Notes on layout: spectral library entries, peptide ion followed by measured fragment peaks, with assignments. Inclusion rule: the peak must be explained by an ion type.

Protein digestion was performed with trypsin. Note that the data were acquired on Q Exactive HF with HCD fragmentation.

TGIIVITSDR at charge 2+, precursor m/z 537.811
690.377,999 = y_6
272.160,783 = b_3
803.462,753 = y_7
591.310,735 = y_5
478.227,324 = y_4
175.119,185 = y_1
385.244,149 = b_4
484.315,134 = b_5
185.165,129 = int(IV-28)
213.161,105 = int(IV)
159.077,99 = b_2
199.180,60 = int(II-28)
227.176,54 = int(II)
377.179,45 = y_3
244.166,38 = a_3
357.251,36 = a_4
284.196,32 = int(GII)
456.316,29 = a_5
290.145,25 = y_2
131.081,25 = a_2
215.139,24 = int(IT)
Assignment confidence: very high, 99%

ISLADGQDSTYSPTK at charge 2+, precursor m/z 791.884
1198.524,999 = y_11
1269.556,895 = y_12
296.197,764 = b_3-18
345.213,727 = y_3
1083.497,671 = y_10
201.123,658 = b_2
432.245,561 = y_4
898.417,477 = y_8
173.129,418 = a_2
314.207,346 = b_3
783.390,275 = y_7
272.160,239 = int(SLA)
300.157,200 = int(LAD)
387.186,185 = int(SLAD)
385.245,171 = b_4
595.310,161 = y_5
185.129,155 = int(LA)
1469.668,147 = y_14
691.826,144 = y_13^2
157.134,141 = int(LA-28)
183.113,130 = b_2-18
1026.469,119 = y_9
500.275,115 = b_5
696.356,113 = y_6
147.113,108 = y_1
248.160,63 = y_2
357.248,58 = a_4
635.281,52 = y_12^2
1009.454,41 = y_9-17
301.113,39 = int(DGQ)
Assignment confidence: very high, 99%

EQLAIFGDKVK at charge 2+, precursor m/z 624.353
693.392,999 = y_6
353.181,917 = b_3-18
877.515,774 = y_8
258.108,744 = b_2
424.219,666 = b_4-18
806.479,619 = y_7
240.098,573 = b_2-18
990.604,558 = y_9
615.348,416 = precursor-18^2
546.324,415 = y_5
371.194,236 = b_3
147.112,181 = y_1
442.232,177 = b_4
374.275,170 = y_3
448.218,164 = int(FGDK)
129.102,149 = y_1-18
102.056,143 = a_1
120.081,116 = imm F
185.128,112 = int(LA)
537.305,112 = b_5-18
241.082,104 = b_2-17
246.182,60 = y_2
230.114,55 = a_2
439.259,50 = y_8^2
130.087,47 = y_1-17
157.134,46 = int(LA-28)
261.159,46 = int(IF)
244.129,37 = int(DK)
551.324,36 = y_10-17^2
298.212,36 = int(LAI)
320.125,30 = int(FGD)
301.150,27 = int(GDK)
332.196,24 = int(AIF)
Assignment confidence: very high, 99%

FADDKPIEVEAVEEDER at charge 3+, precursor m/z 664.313
677.272,999 = y_5
120.081,868 = imm F
776.343,575 = y_6
304.161,564 = y_2
847.379,553 = y_7
916.442,499 = b_8
191.118,395 = a_2
976.421,351 = y_8
548.229,328 = y_4
219.113,315 = b_2
175.119,261 = y_1
229.118,258 = int(EV)
1015.519,173 = b_9
419.189,171 = y_3
201.123,170 = int(EV-28)
102.056,158 = imm E
508.263,142 = b_9^2
1215.596,138 = b_11
143.118,137 = int(AV-28)
572.780,115 = b_10^2
1144.549,103 = b_10
458.720,99 = b_8^2
577.263,98 = b_5
1075.494,57 = y_9
449.165,57 = b_4
659.261,52 = y_5-18
183.149,51 = int(PI-28)
997.489,50 = b_9-18
171.113,50 = int(AV)
201.086,48 = int(EA)
769.379,46 = b_7-18
787.401,44 = b_7
340.186,42 = int(PIE)
300.155,40 = int(VEA)
211.144,35 = int(PI)
1414.682,34 = y_12
Assignment confidence: very high, 99%

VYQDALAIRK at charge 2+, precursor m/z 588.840
235.144,999 = a_2
914.542,840 = y_8
136.076,840 = imm Y
129.102,767 = y_1-18
786.484,656 = y_7
539.310,446 = y_9^2
487.335,406 = y_4
671.453,379 = y_6
147.113,371 = y_1
600.420,361 = y_5
449.263,337 = y_8-17^2
130.087,257 = y_1-17
263.139,257 = b_2
101.071,243 = imm Q
292.131,110 = int(YQ)
448.767,109 = y_8-18^2
1077.602,106 = y_9
897.523,79 = y_8-17
416.300,77 = y_3
303.215,70 = y_2
407.153,70 = int(YQD)
457.777,59 = y_8^2
Assignment confidence: very high, 99%

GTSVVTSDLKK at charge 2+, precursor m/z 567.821
790.468,999 = y_7
691.398,797 = y_6
228.098,375 = b_3-18
327.165,345 = b_4-18
976.573,273 = y_9
129.102,236 = y_1-18
159.113,198 = int(SV-28)
889.531,188 = y_8
159.076,169 = b_2
131.081,166 = a_2
147.113,160 = y_1
590.349,157 = y_5
488.785,150 = y_9^2
246.108,147 = b_3
187.107,130 = int(SV)
317.181,121 = a_4
388.290,120 = y_3
345.178,65 = b_4
426.233,63 = b_5-18
141.066,62 = b_2-18
395.736,49 = y_7^2
673.382,48 = y_6-18
130.086,48 = y_1-17
275.208,44 = y_2
558.810,44 = precursor-18^2
479.781,40 = y_9-18^2
268.165,38 = int(SVV-18)
286.174,35 = int(SVV)
Assignment confidence: very high, 99%